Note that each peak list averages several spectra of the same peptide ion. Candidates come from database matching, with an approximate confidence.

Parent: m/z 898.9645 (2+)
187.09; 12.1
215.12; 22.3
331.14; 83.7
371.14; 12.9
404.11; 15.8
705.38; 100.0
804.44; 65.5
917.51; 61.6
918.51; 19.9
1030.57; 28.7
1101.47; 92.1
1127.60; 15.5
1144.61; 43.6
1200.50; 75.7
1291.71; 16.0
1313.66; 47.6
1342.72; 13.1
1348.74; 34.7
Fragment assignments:
- y3, 331.14
- y7, 705.38
- y8, 804.44
- y9, 917.51
- y9 13C, 918.51
- y10, 1030.57
- y11-NH3, 1127.60
- y11, 1144.61
- y12, 1291.71
- y13, 1348.74
Likeliest peptide: DGEFGFNLLVGGFISPK
Reliability: very strong
Chemical formula: C85H125N19O24; Source protein: Ferredoxin--nitrite reductase, chloroplastic (NIR, P17847); Location: 257-273

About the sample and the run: Source organism: Zea mays. MS2 fragmentation method: HCD. Fragment tolerance: 0.5 m/z.